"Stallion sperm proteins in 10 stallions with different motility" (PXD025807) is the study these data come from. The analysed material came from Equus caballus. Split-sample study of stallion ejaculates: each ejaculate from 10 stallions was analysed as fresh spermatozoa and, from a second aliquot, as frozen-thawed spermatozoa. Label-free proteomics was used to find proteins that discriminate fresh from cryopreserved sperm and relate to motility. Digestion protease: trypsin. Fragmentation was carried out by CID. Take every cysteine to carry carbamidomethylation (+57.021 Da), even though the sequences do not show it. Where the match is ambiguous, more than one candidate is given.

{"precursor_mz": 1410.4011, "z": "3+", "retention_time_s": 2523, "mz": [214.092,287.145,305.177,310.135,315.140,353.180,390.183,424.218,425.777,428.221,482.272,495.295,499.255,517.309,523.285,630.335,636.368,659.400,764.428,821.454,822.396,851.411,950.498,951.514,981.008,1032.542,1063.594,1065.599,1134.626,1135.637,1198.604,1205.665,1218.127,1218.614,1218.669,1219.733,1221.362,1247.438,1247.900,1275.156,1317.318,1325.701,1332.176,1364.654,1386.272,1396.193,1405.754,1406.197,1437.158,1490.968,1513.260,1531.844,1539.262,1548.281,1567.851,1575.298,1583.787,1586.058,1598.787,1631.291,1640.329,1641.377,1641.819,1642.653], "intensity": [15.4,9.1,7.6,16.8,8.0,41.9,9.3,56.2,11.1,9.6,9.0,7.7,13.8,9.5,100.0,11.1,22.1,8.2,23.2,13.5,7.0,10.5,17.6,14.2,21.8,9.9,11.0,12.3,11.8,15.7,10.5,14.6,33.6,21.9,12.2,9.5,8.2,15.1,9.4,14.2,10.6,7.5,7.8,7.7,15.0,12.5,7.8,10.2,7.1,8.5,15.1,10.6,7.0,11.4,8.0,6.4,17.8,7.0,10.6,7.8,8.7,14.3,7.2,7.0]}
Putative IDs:
- (pyro)-QLQAVLQWIAASQFNIPTLYFLGDDDGQLEKLPEVSAK	good, 90%
Modifications: cyclisation to pyroglutamate on the N-terminus
Calculated mass: 4228.1732 Da
Precursor error: +1.9 ppm
Matched intensity: 51%
Backbone bonds with an ion: 15 of 37
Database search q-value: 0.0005
Measured neutral mass: 4228.181 Da
Order not fixed by the main ion series: Q1-Q3, S12-F14, N15-I16, P17-Y20, F21-G23, D24-L32, P33-V35, S36-K38
Peak identities:
| m/z | ion |
|---|---|
| 305.177 | y3 |
| 353.180 | b3 |
| 424.218 | b4 |
| 523.285 | b5 |
| 630.335 | y6 |
| 636.368 | b6 |
| 764.428 | b7 |
| 822.396 | y15++ |
| 950.498 | b8 |
| 981.008 | y18++ |
| 1063.594 | b9 |
| 1134.626 | b10 |
| 1135.637 | b10 isotope |
| 1205.665 | b11 |
| 1218.127 | y22++ |
| 1396.193 | y25-H2O++ |
| 1539.262 | y28-H2O++ |
| 1548.281 | y28++ |
| 1567.851 | b14 |
| 1575.298 | y29-NH3++ |
| 1583.787 | y29++ |
| 1640.329 | y30++ |